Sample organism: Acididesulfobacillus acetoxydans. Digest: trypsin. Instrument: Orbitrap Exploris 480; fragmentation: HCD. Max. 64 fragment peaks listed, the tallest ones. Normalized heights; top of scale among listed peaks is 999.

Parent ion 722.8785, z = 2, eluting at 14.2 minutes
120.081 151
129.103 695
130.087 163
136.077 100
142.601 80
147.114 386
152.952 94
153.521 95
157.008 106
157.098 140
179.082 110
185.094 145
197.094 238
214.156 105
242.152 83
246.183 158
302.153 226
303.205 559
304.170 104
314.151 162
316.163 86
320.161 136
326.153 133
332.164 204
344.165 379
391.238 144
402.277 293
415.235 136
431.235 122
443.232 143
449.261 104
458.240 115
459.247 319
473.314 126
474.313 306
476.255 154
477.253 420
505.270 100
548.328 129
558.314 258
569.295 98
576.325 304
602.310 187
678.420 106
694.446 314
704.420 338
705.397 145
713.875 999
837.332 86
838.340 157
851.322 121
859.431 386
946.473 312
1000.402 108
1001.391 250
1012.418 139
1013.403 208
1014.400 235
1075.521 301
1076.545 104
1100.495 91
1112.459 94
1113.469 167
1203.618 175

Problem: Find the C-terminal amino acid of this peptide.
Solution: K = lysine.

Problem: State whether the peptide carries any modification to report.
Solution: No, nothing to report.

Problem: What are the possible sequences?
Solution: QLKESPWASAAEK
Posterior probability: 99%

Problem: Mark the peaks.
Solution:
- y1-H2O, 129.103
- y1-NH3, 130.087
- y1, 147.114
- a2, 214.156
- b2, 242.152
- y5, 505.270
- b5-NH3, 569.295
- y11²⁺, 602.310
- precursor-H2O²⁺, 713.875
- y8, 859.431
- y9, 946.473
- y10, 1075.521
- y11, 1203.618

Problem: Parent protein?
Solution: 4-hydroxy-3-methylbut-2-enyl diphosphate reductase (ispH, A0A8S0WGN4), residues 567 to 579.

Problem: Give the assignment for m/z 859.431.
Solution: The m/z 859.431 peak is y8, meaning the last 8 residues (PWASAAEK), charge 1+.

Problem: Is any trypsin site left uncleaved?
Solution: The count is 1, after K3.

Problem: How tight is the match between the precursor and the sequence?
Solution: Calculated m/z 722.8752 implies an error of +4.6 ppm.